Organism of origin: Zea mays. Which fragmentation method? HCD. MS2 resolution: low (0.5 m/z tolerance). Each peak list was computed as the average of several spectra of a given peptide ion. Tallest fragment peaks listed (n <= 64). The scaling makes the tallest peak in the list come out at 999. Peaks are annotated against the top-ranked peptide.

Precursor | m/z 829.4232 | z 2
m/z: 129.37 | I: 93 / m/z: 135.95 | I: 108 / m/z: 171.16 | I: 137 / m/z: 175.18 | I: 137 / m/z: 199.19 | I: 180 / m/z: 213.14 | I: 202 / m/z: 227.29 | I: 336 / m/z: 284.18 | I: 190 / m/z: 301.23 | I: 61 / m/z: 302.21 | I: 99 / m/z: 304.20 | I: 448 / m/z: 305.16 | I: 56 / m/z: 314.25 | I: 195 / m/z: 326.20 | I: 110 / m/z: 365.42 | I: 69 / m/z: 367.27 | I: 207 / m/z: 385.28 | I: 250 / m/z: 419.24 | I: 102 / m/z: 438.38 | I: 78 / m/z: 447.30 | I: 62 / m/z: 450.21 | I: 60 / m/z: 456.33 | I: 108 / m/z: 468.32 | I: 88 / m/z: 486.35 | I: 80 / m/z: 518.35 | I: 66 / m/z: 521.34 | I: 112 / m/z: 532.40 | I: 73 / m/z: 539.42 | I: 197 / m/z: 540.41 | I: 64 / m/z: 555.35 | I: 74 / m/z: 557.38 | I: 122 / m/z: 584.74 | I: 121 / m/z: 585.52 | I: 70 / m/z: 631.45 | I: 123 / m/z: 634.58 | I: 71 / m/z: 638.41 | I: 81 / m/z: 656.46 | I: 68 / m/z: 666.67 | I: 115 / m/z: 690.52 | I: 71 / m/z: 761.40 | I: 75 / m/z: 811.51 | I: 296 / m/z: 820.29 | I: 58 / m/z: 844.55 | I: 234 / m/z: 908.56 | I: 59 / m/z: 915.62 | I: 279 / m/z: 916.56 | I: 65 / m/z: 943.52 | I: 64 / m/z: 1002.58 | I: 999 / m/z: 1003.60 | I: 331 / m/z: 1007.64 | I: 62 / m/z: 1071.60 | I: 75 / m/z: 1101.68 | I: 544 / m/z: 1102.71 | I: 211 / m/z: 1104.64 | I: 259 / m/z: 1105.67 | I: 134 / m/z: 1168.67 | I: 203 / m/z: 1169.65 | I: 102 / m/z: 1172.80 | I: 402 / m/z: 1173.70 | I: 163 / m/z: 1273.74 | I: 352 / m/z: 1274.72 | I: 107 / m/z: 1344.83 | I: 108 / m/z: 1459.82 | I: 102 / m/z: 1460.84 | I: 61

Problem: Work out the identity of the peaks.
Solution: 171.16 a2; 175.18 y1; 199.19 b2; 304.20 y2; 314.25 b3; 367.27 b4-18; 385.28 b4; 419.24 y3; 468.32 b5-18; 486.35 b5; 532.40 y4; 539.42 b6-18; 540.41 b6-18 13C; 557.38 b6; 631.45 y5; 638.41 b7-18; 656.46 b7; 844.55 y7; 915.62 y8; 916.56 y8 13C; 1002.58 y9; 1003.60 y9 13C; 1101.68 y10; 1102.71 y10 13C; 1172.80 y11; 1173.70 y11 13C; 1273.74 y12; 1274.72 y12 13C; 1344.83 y13; 1459.82 y14; 1460.84 y14 13C

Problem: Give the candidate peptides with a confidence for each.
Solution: TPDATAVSANVVLDER
Est. probability: 99%

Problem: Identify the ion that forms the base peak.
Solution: m/z 1002.58: y9, the last 9 residues (SANVVLDER), charge 1+.

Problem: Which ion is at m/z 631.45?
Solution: At m/z 631.45 the ion is y5, which denotes the last 5 residues (VLDER), charge 1+.